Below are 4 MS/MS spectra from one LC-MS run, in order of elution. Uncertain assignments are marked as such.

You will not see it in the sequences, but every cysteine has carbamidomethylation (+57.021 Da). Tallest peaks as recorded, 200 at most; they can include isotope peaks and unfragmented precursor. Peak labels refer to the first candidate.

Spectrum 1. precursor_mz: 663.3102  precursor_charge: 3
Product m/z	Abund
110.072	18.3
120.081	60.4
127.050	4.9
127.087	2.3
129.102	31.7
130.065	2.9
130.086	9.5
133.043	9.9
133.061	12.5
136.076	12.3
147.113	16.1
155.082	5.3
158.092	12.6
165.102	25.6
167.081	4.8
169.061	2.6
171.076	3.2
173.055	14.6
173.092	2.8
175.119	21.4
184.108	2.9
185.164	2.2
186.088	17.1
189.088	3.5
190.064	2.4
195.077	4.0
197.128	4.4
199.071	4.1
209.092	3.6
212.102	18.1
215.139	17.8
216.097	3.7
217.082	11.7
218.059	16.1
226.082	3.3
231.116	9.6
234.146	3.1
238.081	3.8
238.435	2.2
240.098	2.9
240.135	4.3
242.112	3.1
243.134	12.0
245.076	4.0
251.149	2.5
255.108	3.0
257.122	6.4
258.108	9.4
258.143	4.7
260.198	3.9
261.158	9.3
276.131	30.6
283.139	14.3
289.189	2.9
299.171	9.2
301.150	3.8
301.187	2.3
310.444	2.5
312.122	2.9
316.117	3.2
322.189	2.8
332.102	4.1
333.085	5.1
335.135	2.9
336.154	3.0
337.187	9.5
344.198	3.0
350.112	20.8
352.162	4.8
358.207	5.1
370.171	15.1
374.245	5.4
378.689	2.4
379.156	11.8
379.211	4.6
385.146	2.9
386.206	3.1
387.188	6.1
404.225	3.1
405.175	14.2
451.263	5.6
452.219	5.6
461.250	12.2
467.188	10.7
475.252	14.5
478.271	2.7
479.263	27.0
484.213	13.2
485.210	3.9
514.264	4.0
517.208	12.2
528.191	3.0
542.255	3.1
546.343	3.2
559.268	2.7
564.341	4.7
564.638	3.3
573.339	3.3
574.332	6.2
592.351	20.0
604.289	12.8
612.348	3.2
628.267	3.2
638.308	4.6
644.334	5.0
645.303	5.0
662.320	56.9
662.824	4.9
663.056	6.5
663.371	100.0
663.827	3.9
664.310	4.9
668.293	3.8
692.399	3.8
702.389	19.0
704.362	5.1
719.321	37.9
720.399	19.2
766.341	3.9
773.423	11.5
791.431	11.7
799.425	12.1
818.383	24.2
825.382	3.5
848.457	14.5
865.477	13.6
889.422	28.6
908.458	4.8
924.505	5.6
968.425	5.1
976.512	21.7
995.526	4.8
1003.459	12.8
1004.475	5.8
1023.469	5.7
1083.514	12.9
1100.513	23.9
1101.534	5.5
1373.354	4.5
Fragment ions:
- immonium F, 120.081
- y1-H2O+, 129.102
- y2-NH3++, 130.065
- y1-NH3+, 130.086
- y1+, 147.113
- internal PGS, 242.112
- y2-H2O+, 258.143
- b2+, 276.131
- internal PNA, 283.139
- internal PGSQ, 370.171
- y3-H2O+, 386.206
- y3-NH3+, 387.188
- b3+, 405.175
- y4+, 475.252
- b4-H2O+, 484.213
- y10-NH3++, 542.255
- y5+, 604.289
- b6-H2O+, 628.267
- y6+, 719.321
- y7+, 818.383
- y8+, 889.422
- y9+, 1003.459
- y10+, 1100.513
Best hit: FQEPGSQNPNAVDEAQEK
Reliability: high, 90%
Matched intensity: 28%; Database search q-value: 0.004; Source protein: Solute carrier family 12 member 7 isoform X1 (LOC411113, A0A7M7H2N9); Protein positions: 980-997; Stretches of unproven order: F1-Q2, P4-N8, A15-E17

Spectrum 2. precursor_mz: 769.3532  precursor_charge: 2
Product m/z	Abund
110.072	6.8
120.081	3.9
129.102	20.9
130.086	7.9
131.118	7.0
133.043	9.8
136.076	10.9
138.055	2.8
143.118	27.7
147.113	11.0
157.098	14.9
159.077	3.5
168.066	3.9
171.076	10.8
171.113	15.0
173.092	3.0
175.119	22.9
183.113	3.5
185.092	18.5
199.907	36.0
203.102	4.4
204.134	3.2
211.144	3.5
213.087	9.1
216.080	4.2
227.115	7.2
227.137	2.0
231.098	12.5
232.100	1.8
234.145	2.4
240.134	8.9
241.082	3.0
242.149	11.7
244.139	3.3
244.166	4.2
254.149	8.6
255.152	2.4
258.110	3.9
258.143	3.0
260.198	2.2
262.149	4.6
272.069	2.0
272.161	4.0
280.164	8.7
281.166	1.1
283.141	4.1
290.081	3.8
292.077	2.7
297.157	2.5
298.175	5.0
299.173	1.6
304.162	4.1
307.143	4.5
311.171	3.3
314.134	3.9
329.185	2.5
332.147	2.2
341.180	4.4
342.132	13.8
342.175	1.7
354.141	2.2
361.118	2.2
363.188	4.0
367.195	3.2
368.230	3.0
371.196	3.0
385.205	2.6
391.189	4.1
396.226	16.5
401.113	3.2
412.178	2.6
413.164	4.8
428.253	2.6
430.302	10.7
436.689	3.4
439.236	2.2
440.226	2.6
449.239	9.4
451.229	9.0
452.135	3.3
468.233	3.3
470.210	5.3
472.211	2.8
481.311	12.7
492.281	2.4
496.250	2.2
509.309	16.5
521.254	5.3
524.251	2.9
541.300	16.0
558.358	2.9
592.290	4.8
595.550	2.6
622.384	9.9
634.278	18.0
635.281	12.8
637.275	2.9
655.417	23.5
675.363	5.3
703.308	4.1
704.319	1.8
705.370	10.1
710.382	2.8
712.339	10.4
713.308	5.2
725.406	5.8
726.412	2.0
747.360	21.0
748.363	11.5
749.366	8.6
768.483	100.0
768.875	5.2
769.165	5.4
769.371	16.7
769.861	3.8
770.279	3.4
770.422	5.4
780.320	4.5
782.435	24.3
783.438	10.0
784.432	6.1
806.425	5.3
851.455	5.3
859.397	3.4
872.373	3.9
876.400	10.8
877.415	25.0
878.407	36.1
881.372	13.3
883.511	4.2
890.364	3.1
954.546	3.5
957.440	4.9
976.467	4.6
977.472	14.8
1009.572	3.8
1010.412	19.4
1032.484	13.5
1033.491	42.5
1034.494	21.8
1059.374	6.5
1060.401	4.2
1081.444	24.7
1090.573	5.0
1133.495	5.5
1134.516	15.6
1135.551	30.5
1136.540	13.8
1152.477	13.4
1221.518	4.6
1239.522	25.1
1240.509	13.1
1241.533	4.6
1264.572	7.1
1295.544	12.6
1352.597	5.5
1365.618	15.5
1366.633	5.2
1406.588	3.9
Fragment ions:
- immonium C(cam), 133.043
- a2+, 157.098
- y1+, 175.119
- b2+, 185.092
- y2-H2O+, 244.139
- y2+, 262.149
- b3-H2O+, 280.164
- b3-H2O+ isotope, 281.166
- b3+, 298.175
- b4-H2O+, 367.195
- b4+, 385.205
- y3+, 391.189
- y6+, 780.320
- y7+, 881.372
- y8+, 1010.412
- y9+, 1081.444
- y10+, 1152.477
- y11-H2O+, 1221.518
- y11+, 1239.522
- y12+, 1352.597
Best hit: SPLSAAETCTQESR as its M+1 isotope
Reliability: very high, 99%
Matched intensity: 15%; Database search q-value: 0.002; Source protein: Uncharacterized protein LOC100577283 isoform X1 (LOC100577283, A0A7M7MMK7); Protein positions: 149-162; Stretches of unproven order: S1-P2, C9-Q11

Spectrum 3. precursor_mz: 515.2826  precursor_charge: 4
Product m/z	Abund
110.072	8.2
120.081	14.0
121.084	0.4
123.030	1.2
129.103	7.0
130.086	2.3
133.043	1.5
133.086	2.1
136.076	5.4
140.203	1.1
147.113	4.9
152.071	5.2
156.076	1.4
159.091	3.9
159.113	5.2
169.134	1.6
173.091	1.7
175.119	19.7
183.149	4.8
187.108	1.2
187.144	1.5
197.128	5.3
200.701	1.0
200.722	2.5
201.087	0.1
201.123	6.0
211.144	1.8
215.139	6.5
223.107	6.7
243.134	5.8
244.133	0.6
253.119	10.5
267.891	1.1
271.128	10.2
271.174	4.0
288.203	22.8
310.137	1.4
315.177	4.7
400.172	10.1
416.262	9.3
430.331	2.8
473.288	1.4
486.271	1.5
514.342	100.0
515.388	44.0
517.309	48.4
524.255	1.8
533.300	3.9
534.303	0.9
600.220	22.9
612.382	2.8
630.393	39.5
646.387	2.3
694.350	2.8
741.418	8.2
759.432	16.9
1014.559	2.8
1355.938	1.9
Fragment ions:
- internal AE-CO, 173.091
- y1+, 175.119
- internal AE, 201.087
- internal LS, 201.123
- a2+, 215.139
- b2+, 243.134
- y2-NH3+, 271.174
- y2+, 288.203
- y3+, 416.262
- y4+, 517.309
- y5-H2O+, 612.382
- y5+, 630.393
- y6-H2O+, 741.418
- y6+, 759.432
Best hit: IEEQRSQRLSAELTQLR as its M+1 isotope
Reliability: high, 90%
Matched intensity: 38%; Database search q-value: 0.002; Source protein: Paramyosin (LOC409787, A0A7M7L7D3); Protein positions: 479-495; Stretches of unproven order: I1-E2, E3-A11

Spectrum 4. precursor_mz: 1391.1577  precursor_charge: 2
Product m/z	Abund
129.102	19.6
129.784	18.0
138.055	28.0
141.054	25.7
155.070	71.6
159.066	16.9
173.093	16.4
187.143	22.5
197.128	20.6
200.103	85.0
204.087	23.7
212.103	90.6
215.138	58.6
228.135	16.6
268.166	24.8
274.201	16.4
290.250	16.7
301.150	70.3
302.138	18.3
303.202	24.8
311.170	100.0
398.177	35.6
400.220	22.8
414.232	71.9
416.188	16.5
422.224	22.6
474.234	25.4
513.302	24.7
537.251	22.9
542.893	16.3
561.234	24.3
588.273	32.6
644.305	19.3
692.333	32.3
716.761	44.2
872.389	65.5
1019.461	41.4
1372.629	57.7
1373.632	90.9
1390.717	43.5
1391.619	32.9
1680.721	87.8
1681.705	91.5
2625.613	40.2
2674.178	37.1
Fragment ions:
- y1-H2O+, 129.102
- a2+, 187.143
- b2-H2O+, 197.128
- b2+, 215.138
- b3-H2O+, 268.166
- internal TAQ, 301.150
- internal VPN, 311.170
- internal PWN, 398.177
- internal TAQV, 400.220
- b4+, 414.232
- y4+, 422.224
- internal PNVY, 474.234
- b5+, 513.302
- y5+, 537.251
- y8+, 872.389
- y9+, 1019.461
- y14+, 1680.721
Best hit: LTAQVPNVYN[Deamidated]PWNTYFSTFDTSSK
Reliability: low, 40%
Runners-up: LTAQVPN[Deamidated]VYNPWNTYFSTFDTSSK - low, 40%; none of these - very low, 20%
Source protein: Uncharacterized protein C05D11.1 isoform X1 (LOC411714, A0A7M7LR88); Protein positions: 769-792

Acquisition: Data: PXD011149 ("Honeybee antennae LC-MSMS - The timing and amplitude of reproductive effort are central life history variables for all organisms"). Organism: Apis mellifera. Cleavage enzyme: trypsin. These spectra were measured on Q Exactive.